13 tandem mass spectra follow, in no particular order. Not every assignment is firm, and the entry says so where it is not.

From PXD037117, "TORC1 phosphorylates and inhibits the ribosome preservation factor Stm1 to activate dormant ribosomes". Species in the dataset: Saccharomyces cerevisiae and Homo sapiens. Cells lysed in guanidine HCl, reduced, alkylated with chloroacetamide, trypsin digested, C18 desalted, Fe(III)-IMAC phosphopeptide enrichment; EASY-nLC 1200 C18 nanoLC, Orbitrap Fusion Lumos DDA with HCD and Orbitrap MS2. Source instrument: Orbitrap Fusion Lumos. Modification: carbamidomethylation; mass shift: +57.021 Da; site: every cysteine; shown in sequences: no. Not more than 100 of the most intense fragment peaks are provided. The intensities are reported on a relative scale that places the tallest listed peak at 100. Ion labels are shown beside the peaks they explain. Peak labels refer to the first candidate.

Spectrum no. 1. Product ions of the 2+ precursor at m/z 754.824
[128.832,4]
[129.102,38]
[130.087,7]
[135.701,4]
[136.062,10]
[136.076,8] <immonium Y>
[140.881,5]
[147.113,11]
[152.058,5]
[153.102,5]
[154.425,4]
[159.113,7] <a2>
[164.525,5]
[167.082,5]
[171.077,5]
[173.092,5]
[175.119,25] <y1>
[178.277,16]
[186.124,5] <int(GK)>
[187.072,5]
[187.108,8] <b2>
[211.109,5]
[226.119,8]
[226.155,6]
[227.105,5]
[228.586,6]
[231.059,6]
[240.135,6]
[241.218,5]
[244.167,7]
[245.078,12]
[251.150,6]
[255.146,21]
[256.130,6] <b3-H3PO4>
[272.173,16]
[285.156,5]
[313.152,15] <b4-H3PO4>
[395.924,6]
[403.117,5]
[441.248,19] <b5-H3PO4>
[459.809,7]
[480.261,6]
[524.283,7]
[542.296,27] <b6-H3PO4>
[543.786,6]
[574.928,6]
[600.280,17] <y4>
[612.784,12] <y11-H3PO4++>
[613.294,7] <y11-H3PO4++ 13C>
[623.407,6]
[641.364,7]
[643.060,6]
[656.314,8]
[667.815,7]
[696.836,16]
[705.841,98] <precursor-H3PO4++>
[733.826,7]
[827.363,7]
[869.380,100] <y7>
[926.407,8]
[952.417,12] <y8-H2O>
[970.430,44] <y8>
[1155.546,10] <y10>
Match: SVS(ph)GKTPGDFYDR
Match confidence: good
Competing matches: none found

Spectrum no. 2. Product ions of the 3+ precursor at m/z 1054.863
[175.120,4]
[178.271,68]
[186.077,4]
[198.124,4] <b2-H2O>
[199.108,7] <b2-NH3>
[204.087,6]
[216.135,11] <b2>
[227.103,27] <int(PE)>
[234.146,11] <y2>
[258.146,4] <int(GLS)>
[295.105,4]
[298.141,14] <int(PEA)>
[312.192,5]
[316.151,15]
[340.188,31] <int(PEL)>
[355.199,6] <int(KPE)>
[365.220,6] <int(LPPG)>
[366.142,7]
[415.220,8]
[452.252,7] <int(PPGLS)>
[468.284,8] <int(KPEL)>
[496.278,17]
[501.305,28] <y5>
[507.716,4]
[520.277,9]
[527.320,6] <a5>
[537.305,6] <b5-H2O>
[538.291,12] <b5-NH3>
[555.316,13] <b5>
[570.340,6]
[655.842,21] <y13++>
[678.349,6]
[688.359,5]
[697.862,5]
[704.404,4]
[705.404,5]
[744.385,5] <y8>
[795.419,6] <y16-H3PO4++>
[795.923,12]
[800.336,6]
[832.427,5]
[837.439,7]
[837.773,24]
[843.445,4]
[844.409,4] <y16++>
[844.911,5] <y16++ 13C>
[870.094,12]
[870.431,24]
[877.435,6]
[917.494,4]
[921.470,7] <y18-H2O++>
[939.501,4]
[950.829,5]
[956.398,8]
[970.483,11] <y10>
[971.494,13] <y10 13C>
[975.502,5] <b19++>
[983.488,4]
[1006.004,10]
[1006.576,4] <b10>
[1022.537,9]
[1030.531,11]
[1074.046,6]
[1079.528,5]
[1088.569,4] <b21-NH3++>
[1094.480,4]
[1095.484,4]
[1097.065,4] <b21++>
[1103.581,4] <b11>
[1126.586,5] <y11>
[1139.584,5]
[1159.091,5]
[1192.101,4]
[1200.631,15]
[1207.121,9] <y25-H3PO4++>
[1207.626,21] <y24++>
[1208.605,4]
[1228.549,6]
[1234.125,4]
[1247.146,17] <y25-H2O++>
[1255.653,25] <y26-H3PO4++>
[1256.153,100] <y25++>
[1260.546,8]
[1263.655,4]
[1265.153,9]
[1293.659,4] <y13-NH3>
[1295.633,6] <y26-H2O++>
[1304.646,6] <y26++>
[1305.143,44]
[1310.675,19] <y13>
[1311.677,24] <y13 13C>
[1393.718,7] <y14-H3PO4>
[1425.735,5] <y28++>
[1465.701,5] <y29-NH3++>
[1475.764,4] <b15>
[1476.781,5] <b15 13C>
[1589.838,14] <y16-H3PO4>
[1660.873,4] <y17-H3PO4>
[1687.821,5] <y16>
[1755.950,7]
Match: SKPELPPGLSPEATAPVT(ph)PSRPEGGEPGLSK
Match confidence: firm
Competing matches: none found

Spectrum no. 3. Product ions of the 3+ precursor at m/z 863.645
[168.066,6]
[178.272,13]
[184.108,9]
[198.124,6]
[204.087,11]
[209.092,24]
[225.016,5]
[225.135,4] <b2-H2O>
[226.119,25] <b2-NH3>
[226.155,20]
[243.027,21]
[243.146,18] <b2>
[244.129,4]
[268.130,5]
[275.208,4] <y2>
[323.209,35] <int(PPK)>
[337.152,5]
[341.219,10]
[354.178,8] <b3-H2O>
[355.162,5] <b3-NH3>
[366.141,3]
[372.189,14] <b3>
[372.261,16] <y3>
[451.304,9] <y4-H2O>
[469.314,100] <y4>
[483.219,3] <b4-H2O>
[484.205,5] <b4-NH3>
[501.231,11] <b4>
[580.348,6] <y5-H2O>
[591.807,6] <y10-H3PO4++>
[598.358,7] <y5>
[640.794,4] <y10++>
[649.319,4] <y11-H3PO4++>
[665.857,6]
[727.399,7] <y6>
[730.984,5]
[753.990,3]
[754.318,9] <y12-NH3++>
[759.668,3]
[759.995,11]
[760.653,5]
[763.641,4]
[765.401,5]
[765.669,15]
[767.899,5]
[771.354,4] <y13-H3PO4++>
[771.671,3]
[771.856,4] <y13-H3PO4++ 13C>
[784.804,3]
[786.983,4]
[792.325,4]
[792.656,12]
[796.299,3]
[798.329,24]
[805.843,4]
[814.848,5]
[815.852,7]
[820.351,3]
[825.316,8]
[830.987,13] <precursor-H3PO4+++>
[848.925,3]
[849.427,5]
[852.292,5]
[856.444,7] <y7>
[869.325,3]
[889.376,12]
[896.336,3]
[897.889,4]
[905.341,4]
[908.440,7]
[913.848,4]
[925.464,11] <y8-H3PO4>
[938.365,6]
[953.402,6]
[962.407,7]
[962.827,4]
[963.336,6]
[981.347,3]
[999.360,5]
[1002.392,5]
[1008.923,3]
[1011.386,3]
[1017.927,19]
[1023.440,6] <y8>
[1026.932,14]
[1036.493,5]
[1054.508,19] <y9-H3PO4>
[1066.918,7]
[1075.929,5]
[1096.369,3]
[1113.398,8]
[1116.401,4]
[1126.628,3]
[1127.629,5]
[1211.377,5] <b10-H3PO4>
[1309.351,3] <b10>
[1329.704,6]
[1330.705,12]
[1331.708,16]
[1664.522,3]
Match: NKEES(ph)S(ph)DDEDKES(ph)EEEPPKK
Match confidence: firm
Competing matches: none found

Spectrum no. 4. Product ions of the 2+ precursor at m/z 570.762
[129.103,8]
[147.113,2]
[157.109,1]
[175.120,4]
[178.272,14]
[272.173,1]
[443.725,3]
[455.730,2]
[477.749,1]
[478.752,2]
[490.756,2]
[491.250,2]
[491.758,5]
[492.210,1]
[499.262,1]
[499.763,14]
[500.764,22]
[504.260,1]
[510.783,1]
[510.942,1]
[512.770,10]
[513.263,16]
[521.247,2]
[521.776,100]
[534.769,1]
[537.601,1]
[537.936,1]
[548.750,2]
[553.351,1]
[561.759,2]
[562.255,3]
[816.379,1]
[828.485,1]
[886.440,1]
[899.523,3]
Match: unidentified

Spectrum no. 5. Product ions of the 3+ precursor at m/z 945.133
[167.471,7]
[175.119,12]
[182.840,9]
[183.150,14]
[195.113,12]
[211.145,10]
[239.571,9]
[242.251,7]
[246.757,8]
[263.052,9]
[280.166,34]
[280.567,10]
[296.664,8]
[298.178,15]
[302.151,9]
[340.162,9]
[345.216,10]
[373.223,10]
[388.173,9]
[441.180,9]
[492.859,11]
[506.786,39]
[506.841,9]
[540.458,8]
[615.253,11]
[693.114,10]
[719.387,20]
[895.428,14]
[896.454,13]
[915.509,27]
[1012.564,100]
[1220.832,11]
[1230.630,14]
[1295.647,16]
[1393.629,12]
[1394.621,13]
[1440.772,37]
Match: unidentified

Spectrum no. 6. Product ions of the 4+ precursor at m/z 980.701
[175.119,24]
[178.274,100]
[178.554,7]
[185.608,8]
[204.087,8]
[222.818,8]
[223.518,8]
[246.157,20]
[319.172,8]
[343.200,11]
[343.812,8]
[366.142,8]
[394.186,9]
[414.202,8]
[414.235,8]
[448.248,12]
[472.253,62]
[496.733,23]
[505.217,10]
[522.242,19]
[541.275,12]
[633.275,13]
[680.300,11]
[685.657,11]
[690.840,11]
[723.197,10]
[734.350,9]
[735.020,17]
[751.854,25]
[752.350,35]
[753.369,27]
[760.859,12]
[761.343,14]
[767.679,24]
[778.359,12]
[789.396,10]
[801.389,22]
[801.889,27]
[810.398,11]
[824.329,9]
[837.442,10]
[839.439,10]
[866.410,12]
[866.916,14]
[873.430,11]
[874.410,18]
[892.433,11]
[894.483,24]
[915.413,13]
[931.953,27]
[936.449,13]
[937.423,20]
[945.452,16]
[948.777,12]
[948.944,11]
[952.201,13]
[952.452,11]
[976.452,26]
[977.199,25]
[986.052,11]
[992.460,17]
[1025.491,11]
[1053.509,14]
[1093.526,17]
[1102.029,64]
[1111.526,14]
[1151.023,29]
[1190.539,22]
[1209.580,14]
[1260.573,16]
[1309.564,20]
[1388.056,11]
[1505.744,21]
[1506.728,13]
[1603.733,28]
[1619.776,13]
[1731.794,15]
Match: unassigned

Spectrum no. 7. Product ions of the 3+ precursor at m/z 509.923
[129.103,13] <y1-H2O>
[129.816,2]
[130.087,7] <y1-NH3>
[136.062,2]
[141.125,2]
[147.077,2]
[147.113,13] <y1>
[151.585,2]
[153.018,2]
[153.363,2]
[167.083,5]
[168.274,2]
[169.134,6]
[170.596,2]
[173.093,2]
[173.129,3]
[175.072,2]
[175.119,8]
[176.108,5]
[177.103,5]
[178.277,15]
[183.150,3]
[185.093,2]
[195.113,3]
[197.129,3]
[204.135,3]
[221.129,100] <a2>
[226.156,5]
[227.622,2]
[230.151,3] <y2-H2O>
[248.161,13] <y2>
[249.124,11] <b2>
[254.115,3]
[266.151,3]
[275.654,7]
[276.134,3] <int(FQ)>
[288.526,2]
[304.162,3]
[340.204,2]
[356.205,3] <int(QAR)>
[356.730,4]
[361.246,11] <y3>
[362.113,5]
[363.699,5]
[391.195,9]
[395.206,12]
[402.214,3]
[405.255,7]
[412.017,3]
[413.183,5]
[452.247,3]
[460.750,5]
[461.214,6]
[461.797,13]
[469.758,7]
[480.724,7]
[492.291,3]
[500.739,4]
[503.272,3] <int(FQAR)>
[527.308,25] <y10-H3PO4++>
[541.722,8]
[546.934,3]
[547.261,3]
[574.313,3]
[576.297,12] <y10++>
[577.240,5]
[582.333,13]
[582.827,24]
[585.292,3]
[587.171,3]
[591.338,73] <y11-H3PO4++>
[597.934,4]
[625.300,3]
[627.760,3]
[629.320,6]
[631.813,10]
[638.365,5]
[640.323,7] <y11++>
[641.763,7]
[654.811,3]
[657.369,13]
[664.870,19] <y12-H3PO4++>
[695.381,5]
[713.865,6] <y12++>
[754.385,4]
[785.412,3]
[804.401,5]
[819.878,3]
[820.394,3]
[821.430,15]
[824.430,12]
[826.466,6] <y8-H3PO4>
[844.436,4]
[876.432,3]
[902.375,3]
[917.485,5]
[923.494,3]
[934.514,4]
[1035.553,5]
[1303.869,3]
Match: TFQARPLS(ph)ADLTK
Match confidence: firm
Competing matches: none found

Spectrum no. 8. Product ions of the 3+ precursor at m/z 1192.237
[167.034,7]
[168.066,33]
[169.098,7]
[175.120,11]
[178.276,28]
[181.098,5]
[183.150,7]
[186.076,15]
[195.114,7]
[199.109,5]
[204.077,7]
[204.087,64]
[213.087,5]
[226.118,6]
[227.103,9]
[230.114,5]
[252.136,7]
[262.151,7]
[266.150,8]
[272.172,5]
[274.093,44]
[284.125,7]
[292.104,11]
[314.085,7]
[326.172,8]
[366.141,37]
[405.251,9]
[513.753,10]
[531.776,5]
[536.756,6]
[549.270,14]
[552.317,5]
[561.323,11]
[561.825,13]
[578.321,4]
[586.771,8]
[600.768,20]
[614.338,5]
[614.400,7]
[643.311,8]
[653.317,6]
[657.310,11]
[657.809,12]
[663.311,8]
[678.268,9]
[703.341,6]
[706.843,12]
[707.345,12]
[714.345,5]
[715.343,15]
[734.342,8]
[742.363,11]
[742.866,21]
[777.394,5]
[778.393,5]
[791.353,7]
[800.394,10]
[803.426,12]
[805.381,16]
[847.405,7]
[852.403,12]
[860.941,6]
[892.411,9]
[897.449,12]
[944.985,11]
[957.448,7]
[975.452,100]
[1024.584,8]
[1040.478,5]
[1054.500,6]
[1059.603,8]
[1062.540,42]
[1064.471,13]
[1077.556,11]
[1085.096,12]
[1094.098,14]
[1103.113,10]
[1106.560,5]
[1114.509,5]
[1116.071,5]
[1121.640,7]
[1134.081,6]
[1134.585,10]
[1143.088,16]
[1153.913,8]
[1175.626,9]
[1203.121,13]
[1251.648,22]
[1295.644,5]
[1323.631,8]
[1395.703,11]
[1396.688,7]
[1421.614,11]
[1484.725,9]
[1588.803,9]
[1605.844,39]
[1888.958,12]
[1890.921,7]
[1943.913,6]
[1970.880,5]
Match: unknown

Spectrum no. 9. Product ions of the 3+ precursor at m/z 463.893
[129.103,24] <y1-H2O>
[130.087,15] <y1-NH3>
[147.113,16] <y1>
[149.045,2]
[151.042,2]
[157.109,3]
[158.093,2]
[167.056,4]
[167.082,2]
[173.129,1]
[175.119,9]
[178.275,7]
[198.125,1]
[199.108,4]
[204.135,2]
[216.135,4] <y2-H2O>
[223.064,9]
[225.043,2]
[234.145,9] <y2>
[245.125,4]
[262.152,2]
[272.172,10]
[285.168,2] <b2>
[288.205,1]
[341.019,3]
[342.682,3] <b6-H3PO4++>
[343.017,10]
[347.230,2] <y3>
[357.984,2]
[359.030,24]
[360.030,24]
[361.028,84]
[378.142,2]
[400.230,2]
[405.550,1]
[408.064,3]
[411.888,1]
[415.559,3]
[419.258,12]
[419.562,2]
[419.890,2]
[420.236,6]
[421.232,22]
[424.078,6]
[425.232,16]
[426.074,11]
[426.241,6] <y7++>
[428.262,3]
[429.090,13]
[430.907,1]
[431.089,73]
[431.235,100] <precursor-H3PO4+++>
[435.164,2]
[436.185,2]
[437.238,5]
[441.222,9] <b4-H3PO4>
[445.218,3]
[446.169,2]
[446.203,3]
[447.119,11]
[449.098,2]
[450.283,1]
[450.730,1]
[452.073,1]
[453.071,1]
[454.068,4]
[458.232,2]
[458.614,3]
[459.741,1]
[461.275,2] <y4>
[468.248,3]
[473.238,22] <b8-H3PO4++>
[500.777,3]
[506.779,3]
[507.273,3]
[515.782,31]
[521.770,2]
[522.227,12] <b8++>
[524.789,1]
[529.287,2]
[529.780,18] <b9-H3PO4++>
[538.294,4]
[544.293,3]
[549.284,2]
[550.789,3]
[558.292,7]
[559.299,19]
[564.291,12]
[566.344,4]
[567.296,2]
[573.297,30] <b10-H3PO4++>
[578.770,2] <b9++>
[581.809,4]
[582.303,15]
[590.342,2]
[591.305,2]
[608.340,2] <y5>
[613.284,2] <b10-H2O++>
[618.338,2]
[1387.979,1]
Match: RQSS(ph)SRFNLSK
Match confidence: tentative
Competing matches: RQS(ph)SSRFNLSK, tentative
The site of the modification is ambiguous.

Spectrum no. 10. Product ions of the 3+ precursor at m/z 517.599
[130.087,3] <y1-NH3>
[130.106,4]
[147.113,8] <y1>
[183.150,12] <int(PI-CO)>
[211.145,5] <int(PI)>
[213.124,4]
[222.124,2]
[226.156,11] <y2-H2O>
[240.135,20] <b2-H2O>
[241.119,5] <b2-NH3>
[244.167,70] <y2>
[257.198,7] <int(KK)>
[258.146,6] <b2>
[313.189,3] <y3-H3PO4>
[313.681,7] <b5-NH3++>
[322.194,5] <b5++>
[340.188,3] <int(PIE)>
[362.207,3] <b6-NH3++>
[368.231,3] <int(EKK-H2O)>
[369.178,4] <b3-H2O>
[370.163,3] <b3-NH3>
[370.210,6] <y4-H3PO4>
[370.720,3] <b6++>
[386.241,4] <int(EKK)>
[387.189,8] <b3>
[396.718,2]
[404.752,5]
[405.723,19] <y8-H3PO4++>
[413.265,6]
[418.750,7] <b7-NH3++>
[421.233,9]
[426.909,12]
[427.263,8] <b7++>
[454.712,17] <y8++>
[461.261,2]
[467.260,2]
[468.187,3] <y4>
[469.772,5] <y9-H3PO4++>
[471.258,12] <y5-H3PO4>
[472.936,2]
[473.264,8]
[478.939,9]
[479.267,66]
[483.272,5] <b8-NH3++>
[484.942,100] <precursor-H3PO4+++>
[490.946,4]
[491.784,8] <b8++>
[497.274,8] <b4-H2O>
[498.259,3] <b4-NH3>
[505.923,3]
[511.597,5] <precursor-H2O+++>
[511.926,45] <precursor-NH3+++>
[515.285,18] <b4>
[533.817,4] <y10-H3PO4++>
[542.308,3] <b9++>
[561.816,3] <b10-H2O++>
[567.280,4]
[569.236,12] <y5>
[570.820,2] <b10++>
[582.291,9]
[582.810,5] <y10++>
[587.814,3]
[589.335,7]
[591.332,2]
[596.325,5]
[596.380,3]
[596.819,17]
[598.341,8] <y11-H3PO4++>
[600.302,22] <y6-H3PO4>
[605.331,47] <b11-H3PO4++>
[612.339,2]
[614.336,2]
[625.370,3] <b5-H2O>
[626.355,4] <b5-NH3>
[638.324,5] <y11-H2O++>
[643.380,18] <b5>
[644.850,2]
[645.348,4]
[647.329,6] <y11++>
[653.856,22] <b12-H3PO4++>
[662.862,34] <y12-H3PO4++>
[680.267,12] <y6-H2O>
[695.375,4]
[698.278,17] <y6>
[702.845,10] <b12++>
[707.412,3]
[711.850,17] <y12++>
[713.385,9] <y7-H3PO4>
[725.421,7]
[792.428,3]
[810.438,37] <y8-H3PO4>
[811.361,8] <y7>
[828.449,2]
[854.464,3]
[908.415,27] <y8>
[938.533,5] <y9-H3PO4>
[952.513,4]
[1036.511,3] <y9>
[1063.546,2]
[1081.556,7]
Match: KEEKKPIETGS(ph)PK
Match confidence: firm
Competing matches: none found

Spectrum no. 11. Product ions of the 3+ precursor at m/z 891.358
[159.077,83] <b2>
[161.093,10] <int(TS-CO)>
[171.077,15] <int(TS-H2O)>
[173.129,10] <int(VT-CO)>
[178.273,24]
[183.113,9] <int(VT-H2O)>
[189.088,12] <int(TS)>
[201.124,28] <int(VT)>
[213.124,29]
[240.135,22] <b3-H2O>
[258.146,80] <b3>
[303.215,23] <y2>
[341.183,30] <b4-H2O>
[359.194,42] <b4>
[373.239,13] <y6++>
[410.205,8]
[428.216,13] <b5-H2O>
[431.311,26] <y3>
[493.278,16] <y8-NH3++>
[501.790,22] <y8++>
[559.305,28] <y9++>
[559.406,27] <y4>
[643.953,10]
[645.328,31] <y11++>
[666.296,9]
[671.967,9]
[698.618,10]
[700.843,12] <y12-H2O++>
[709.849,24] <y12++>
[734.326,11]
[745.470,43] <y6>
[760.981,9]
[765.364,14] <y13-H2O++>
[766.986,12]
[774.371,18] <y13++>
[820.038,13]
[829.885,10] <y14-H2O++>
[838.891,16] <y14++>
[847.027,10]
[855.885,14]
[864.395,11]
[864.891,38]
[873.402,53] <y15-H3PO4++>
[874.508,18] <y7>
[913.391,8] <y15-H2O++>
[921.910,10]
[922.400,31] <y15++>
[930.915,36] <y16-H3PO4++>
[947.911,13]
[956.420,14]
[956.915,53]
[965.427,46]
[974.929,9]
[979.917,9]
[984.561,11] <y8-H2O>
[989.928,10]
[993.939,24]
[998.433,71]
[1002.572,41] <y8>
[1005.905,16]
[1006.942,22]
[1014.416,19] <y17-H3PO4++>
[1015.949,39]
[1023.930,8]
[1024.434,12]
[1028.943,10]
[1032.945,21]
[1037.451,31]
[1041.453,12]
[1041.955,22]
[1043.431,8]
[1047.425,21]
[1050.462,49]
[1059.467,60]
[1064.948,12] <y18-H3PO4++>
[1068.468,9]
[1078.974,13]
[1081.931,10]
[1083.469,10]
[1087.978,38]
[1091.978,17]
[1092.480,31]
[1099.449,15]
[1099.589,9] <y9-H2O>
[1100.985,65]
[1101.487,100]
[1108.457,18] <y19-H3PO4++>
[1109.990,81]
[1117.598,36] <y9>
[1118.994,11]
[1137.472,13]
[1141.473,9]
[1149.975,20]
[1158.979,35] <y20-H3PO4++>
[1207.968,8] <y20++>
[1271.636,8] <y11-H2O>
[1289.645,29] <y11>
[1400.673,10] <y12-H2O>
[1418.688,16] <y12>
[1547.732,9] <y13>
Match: TGVTSTS(ph)DS(ph)EEEGDDQEGEKKRK
Match confidence: good
Competing matches: none found

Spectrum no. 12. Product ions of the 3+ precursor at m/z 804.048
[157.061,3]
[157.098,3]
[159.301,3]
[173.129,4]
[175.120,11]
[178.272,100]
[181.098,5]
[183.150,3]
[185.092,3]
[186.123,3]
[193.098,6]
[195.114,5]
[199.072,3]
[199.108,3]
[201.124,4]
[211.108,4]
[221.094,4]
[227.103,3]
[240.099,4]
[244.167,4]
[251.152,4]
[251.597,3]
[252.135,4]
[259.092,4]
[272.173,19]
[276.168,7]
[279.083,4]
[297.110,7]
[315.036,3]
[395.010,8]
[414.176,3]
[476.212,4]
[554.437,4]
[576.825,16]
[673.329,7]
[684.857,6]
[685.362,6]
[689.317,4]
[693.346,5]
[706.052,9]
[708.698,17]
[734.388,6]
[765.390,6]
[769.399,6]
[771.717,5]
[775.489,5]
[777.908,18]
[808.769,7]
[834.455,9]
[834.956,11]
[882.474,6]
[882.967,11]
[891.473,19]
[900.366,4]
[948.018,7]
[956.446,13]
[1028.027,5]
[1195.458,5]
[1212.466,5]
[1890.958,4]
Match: unassigned

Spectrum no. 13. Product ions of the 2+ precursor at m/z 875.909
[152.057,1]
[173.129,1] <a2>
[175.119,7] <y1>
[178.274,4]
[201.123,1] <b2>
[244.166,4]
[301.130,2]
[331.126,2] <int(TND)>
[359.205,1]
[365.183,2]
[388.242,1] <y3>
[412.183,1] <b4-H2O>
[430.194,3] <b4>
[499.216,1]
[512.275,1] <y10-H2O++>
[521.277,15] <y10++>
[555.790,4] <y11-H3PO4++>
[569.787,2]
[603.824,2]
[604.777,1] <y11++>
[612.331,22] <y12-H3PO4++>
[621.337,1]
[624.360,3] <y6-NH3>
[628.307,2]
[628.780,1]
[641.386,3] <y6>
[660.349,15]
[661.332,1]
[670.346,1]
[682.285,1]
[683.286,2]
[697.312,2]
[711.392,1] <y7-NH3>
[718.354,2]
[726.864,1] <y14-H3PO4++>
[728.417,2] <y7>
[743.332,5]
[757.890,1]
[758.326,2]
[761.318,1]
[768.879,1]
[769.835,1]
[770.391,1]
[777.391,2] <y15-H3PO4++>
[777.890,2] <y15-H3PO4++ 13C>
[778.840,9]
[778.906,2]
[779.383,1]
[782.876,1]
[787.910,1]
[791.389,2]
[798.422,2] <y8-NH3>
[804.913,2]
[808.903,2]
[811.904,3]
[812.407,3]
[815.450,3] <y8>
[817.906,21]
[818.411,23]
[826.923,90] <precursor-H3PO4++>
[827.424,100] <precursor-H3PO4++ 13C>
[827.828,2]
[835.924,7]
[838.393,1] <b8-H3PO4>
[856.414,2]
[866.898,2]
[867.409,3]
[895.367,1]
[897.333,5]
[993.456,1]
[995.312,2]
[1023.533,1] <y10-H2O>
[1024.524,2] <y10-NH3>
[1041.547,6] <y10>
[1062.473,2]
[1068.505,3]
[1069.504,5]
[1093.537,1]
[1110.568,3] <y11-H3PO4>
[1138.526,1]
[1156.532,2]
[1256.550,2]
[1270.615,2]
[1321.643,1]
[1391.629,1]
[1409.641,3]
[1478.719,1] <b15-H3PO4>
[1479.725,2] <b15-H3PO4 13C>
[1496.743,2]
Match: VTNDIS(ph)PESSPGVGRR
Match confidence: firm
Competing matches: none found